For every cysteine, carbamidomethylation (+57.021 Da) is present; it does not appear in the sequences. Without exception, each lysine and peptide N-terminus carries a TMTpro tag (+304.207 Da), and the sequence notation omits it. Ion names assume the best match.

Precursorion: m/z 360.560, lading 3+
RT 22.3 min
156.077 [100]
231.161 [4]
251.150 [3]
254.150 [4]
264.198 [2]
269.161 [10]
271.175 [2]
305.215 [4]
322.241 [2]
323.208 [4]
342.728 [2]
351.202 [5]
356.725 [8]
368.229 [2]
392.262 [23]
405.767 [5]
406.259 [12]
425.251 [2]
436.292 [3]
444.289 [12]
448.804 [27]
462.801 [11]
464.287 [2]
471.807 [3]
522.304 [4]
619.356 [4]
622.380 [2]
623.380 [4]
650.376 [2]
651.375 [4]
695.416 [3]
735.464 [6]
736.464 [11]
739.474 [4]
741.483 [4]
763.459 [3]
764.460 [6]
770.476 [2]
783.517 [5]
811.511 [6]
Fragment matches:
- 156.077: y1
- 269.161: y2
- 368.229: y3
- 425.251: y4
- 522.304: y5
- 619.356: y6
- 231.161: b1 2+
- 356.725: b4 2+
- 811.511: b5
- 406.259: b5 2+
- 462.801: b6 2+
- 251.150: y2-H2O
- 271.175: b2-NH3 2+
- 695.416: b4-NH3
- 783.517: a5
- 254.150: internal PGV
- 351.202: internal PPGV
- 464.287: internal PPGVL
- 305.215: cleaved tag
Putative IDs:
1. RPPGVLH (0.99)
Modifications: only the fixed ones
Formula: C43[13C]7H83N13[15N]2O11
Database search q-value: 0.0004

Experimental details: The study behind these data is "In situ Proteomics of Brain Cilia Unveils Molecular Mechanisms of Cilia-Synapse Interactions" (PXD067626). The sample derives from Mus musculus. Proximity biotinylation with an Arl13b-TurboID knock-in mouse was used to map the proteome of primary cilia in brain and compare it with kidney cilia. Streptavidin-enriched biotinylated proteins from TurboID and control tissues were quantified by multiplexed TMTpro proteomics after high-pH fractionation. Experimental condition: extract: streptavidin-enriched biotinylated proteins; fraction: fraction 10. The peptides come from proteins digested with trypsin. Ion dissociation was performed by HCD.